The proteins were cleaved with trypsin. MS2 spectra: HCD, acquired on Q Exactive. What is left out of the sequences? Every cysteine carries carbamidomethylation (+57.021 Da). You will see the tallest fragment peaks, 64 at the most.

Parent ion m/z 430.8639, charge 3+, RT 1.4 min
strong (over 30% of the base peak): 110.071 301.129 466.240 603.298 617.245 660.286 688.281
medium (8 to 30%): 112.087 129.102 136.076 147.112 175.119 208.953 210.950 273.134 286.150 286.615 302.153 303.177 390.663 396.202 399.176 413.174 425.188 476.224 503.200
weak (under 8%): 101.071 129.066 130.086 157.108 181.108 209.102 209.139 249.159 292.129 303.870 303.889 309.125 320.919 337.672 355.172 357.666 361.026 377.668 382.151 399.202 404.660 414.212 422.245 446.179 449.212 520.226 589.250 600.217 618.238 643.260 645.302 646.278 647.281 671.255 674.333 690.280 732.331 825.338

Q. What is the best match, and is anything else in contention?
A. RECGNAHYQR 0.99

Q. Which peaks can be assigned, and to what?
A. 175.119: y1 +R, 303.177: y2 +Q, 466.240: y3 +Y, 603.298: y4 +H, 302.153: y4^2, 674.333: y5 +A, 337.672: y5^2, 286.150: b2 +RE, 446.179: b3 +C, 503.200: b4 +G, 617.245: b5 +N, 309.125: b5^2, 688.281: b6 +A, 825.338: b7 +H, 413.174: b7^2, 157.108: y1-18, 449.212: y3-17, 600.217: b5-17, 671.255: b6-17, 404.660: b7-17^2, 589.250: a5, 660.286: a6, 425.188: precursor-17^3, 181.108: internal-AH-28, 209.102: internal-AH, 273.134: internal-HY-28, 292.129: internal-YQ, 301.129: internal-HY, 101.071: immonium Q, 110.071: immonium H, 112.087: immonium R-17, 136.076: immonium Y